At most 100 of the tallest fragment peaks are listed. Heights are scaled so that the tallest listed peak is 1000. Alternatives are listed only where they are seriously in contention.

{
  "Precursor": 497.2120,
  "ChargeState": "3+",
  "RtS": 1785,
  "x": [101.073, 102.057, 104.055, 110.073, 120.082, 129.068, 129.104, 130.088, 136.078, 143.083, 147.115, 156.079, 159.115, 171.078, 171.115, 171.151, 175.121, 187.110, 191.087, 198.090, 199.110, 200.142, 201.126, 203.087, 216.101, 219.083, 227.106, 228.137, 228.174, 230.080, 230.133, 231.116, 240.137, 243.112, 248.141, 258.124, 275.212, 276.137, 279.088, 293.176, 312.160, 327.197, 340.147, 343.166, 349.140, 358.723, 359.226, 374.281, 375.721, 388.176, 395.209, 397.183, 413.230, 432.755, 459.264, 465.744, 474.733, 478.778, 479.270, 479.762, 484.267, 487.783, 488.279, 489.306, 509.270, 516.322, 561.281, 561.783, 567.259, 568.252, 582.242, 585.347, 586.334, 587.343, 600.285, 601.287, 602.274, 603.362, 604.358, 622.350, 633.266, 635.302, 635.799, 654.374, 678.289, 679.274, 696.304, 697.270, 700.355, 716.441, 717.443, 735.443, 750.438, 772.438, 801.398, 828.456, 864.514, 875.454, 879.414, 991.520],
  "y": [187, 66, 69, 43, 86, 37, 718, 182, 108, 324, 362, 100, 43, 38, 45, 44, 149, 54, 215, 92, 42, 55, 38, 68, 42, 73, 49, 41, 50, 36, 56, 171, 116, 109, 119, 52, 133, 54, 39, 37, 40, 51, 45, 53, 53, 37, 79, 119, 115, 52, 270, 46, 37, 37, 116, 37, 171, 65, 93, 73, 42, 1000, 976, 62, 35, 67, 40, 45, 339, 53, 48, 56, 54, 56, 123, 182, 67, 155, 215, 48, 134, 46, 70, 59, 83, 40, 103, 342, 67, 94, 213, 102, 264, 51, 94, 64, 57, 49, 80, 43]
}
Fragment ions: 175.121 y(1)+, 395.209 y(3)+, 567.259 y(5)+, 696.304 y(6)+, 397.183 y(7)++, 582.242 b(4)+, 697.270 b(5)+, 349.140 b(5)++, 678.289 y(6)-H2O+, 679.274 y(6)-NH3+, 388.176 y(7)-H2O++, 102.057 imm(E), 104.055 imm(M), 136.078 imm(Y)
Match: M(ox)RYDDPEGDYGR
Est. probability: 90%
Modified residues: oxidation on M1; Precursor error: +13.6 ppm; Matched intensity: 15%; Bond coverage: 6 of 11; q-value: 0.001; Precursor neutral mass: 1488.614 Da; Residues the ladder does not order: M1-D4, G8-D9, Y10-G11

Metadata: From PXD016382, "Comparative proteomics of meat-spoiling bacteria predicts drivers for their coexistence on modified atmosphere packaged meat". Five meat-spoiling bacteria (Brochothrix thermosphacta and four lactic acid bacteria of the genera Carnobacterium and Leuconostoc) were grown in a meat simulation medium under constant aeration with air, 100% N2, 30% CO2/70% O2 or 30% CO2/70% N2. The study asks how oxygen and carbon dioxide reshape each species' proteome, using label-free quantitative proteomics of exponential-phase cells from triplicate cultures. Recorded for this sample: material: bacterial cells; medium: meat simulation medium; time: exponential growth phase. The digest was prepared with trypsin. Run on Q Exactive HF-X, fragmented with HCD.